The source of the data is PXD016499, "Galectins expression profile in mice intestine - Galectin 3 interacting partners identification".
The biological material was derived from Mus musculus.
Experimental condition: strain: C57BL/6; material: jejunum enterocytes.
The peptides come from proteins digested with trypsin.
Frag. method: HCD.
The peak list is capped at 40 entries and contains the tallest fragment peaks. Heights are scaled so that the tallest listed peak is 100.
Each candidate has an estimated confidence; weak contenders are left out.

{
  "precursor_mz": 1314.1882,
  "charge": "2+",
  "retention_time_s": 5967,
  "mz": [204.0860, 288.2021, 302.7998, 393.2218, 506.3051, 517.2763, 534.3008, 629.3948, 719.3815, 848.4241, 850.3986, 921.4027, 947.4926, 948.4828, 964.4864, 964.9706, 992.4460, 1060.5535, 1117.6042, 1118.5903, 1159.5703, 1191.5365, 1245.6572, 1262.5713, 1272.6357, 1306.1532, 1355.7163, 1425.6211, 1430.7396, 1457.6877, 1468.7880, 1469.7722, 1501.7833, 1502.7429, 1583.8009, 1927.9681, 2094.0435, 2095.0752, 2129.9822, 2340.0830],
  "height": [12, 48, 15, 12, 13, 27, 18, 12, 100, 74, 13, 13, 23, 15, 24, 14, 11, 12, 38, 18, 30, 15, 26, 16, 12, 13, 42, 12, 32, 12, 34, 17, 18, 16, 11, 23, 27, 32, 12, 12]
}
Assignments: 288.2021 y2, 629.3948 y5, 1355.7163 y12, 1468.7880 y13, 1583.8009 y14, 1159.5703 b11, 1272.6357 b12, 2094.0435 b20-H2O
Peptide: KGVNLPNAEVDLPGLSEQDLLDLR with a sodium ion in place of a proton (+21.982 Da) (unlocalised)
Probability correct: 0.40